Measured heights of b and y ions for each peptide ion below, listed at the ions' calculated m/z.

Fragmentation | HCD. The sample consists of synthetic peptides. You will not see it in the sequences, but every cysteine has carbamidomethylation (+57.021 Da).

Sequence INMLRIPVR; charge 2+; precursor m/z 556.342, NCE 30
```text
1) 175.119 100.0 <y1>
2) 228.134 36.0 <b2>
3) 359.175 7.8 <b3>
4) 371.240 23.0 <y3>
5) 442.779 4.6 <y7 2+>
6) 484.324 16.4 <y4>
7) 499.800 9.0 <y8 2+>
8) 628.360 15.1 <b5>
9) 741.444 13.5 <b6>
10) 937.565 63.4 <b8>
```

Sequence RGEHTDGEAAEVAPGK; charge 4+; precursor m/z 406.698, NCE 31
```text
1) 147.113 21.1 <y1>
2) 151.097 5.8 <y3 2+>
3) 186.616 2.7 <y4 2+>
4) 204.134 50.9 <y2>
5) 240.619 2.6 <b4 2+>
6) 291.143 2.2 <b5 2+>
7) 301.187 90.0 <y3>
8) 343.172 2.1 <b3>
9) 348.657 18.2 <b6 2+>
10) 372.224 35.5 <y4>
11) 377.167 26.6 <b7 2+>
12) 441.689 98.0 <b8 2+>
13) 471.293 10.1 <y5>
14) 477.207 100.0 <b9 2+>
15) 480.231 12.5 <b4>
16) 512.726 22.1 <b10 2+>
17) 577.247 11.8 <b11 2+>
18) 581.279 5.2 <b5>
19) 600.335 7.1 <y6>
20) 696.306 10.9 <b6>
21) 753.327 3.3 <b7>
22) 882.370 8.8 <b8>
23) 953.407 2.2 <b9>
24) 1024.444 3.1 <b10>
```

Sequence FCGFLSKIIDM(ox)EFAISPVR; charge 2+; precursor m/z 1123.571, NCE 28
```text
1) 175.119 16.1 <y1>
2) 308.106 12.1 <b2>
3) 365.128 29.5 <b3>
4) 371.240 16.1 <y3>
5) 458.272 54.9 <y4>
6) 512.196 25.4 <b4>
7) 571.356 9.0 <y5>
8) 625.280 34.8 <b5>
9) 642.393 15.0 <y6>
10) 712.312 14.5 <b6>
11) 767.919 12.1 <y13 2+>
12) 789.462 23.8 <y7>
13) 811.435 21.2 <y14 2+>
14) 840.407 19.1 <b7>
15) 867.977 26.3 <y15 2+>
16) 918.504 13.3 <y8>
17) 953.491 66.7 <b8>
18) 970.021 25.3 <y17 2+>
19) 1065.540 100.0 <y9>
20) 1180.567 53.7 <y10>
21) 1181.602 99.6 <b10>
22) 1293.651 73.4 <y11>
23) 1406.735 78.6 <y12>
24) 1534.830 13.0 <y13>
25) 1621.862 37.5 <y14>
26) 1734.946 10.6 <y15>
27) 1788.870 15.2 <b15>
```

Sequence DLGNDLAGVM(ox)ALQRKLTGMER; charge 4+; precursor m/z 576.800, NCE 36
```text
1) 175.119 19.2 <y1>
2) 229.118 32.6 <b2>
3) 286.140 6.0 <b3>
4) 400.183 11.1 <b4>
5) 483.927 6.2 <y12 3+>
6) 492.223 8.9 <y4>
7) 495.779 6.1 <y8 2+>
8) 515.210 4.8 <b5>
9) 535.957 8.9 <y14 3+>
10) 559.636 18.0 <y15 3+>
11) 559.809 9.4 <y9 2+>
12) 593.271 15.3 <y5>
13) 597.331 3.7 <y16 3+>
14) 616.351 18.6 <y10 2+>
15) 651.869 31.7 <y11 2+>
16) 706.355 5.2 <y6>
17) 725.387 40.9 <y12 2+>
18) 774.921 15.2 <y13 2+>
19) 803.432 96.6 <y14 2+>
20) 838.950 100.0 <y15 2+>
21) 895.492 13.4 <y16 2+>
22) 953.006 15.5 <y17 2+>
```

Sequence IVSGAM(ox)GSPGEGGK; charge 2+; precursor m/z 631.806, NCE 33
```text
1) 147.113 9.4 <y1>
2) 204.134 6.1 <y2>
3) 213.160 38.9 <b2>
4) 261.156 14.3 <y3>
5) 300.192 8.6 <b3>
6) 418.184 13.5 <y9 2+>
7) 453.703 7.2 <y10 2+>
8) 525.730 33.0 <y12 2+>
9) 544.273 54.8 <y6>
10) 575.264 9.1 <y13 2+>
11) 632.307 100.0 <b7>
12) 688.326 37.1 <y8>
13) 835.361 28.8 <y9>
14) 906.399 12.7 <y10>
15) 963.420 18.3 <y11>
16) 1050.452 73.0 <y12>
```

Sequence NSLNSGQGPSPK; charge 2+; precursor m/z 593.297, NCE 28
```text
1) 147.113 1.2 <y1>
2) 202.082 33.5 <b2>
3) 244.166 13.2 <y2>
4) 315.166 32.0 <b3>
5) 331.198 1.7 <y3>
6) 379.196 0.3 <y8 2+>
7) 428.250 5.9 <y4>
8) 429.209 6.1 <b4>
9) 436.217 3.9 <y9 2+>
10) 485.272 20.1 <y5>
11) 492.759 12.4 <y10 2+>
12) 516.241 3.4 <b5>
13) 536.275 4.5 <y11 2+>
14) 573.263 0.4 <b6>
15) 613.330 4.3 <y6>
16) 670.352 26.2 <y7>
17) 701.321 1.7 <b7>
18) 757.384 44.8 <y8>
19) 855.396 3.6 <b9>
20) 871.427 100.0 <y9>
21) 942.428 1.6 <b10>
22) 984.511 31.0 <y10>
23) 1071.543 1.6 <y11>
```

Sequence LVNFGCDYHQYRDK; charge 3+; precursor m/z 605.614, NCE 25
```text
1) 147.113 7.6 <y1>
2) 213.160 18.3 <b2>
3) 327.203 4.8 <b3>
4) 505.246 3.4 <y7 2+>
5) 581.304 1.7 <y4>
6) 642.775 2.0 <y9 2+>
7) 671.286 22.0 <y10 2+>
8) 709.363 2.9 <y5>
9) 744.820 17.6 <y11 2+>
10) 801.841 100.0 <y12 2+>
11) 846.422 1.8 <y6>
12) 851.376 11.3 <y13 2+>
13) 1009.485 2.6 <y7>
```

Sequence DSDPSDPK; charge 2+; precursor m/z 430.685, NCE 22
```text
1) 147.113 22.4 <y1>
2) 203.066 27.5 <b2>
3) 244.166 68.8 <y2>
4) 272.142 12.9 <y5 2+>
5) 318.093 17.7 <b3>
6) 329.656 3.2 <y6 2+>
7) 359.193 2.4 <y3>
8) 415.146 11.1 <b4>
9) 446.225 3.1 <y4>
10) 543.277 100.0 <y5>
11) 617.205 7.8 <b6>
12) 658.304 41.2 <y6>
```